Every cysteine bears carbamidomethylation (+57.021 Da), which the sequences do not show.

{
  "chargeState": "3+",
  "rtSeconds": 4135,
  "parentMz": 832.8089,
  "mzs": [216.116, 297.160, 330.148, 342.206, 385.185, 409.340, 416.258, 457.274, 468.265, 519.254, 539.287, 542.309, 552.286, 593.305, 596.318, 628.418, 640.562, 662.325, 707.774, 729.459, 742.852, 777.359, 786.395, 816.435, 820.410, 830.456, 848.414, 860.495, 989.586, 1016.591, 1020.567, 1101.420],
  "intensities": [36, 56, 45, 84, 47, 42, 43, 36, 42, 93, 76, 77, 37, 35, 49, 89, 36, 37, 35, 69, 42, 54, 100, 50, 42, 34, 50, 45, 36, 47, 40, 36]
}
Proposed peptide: LLDVTPLSLGLETAGGVMTVLIQR (prob. 0.90)
Modifications: none | Monoisotopic mass: 2495.4033 Da | Error: +0.6 ppm | Explained intensity: 28% | Bond coverage: 7 of 23 | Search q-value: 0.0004 | Source protein: Heat shock 70 kDa protein 3 (HSP70-3, O65719) | Protein positions: 399-422 | Organism: Arabidopsis thaliana | Specificity: one end was not made by the enzyme | Residues the ladder does not order: L1-D3, V4-T5, P6-G15, G16-V17, V20-L21, I22-R24
Assigned peaks:
416.258 y3
628.418 y5
729.459 y6
860.495 y7
1016.591 y9
342.206 b3
542.309 b5

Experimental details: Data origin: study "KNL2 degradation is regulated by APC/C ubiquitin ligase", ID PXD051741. Biological source: Arabidopsis thaliana. The sample: extract: IgG bead affinity purification, in-gel tryptic digest. Proteins were digested with trypsin. The mass spectrometer was maXis.